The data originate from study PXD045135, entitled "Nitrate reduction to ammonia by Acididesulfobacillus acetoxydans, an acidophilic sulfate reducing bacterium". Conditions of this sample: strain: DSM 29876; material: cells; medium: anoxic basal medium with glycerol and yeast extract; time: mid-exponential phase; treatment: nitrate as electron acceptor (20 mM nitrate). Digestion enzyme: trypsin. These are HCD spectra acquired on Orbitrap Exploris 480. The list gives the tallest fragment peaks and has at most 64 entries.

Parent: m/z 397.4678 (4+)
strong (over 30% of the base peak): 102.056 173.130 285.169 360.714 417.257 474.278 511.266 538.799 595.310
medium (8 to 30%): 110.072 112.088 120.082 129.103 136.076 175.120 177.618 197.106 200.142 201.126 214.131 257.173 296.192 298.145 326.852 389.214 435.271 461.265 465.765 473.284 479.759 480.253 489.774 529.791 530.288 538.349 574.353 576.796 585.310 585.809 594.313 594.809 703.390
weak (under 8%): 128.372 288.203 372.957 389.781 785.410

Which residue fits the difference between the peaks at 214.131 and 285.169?
The separation is 71.038, consistent with alanine (A) at residue mass 71.037.

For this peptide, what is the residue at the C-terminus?
Arginine, symbol R.

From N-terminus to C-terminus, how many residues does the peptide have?
Length: 13 residues.

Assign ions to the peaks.
imm. E	102.06
imm. R-NH3	112.09
imm. F	120.08
y1	175.12
b2-NH3	197.11
b2	214.13
a3	257.17
b3	285.17
y4(2+)	296.19
y5(2+)	360.71
y6(2+)	417.26
y3-NH3	461.27
y7-NH3(2+)	465.77
y7(2+)	474.28
b5	511.27
y8-H2O(2+)	529.79
y8-NH3(2+)	530.29
y8(2+)	538.80
y4-NH3	574.35
y9-H2O(2+)	594.31
y9-NH3(2+)	594.81
y5-NH3	703.39

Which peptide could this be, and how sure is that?
1. GRAPEENLELFRR, probability 99%

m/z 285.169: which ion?
m/z 285.169 is labelled b3, which refers to the first 3 residues (GRA), charge 1+.

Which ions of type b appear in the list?
b2, b3 and b5.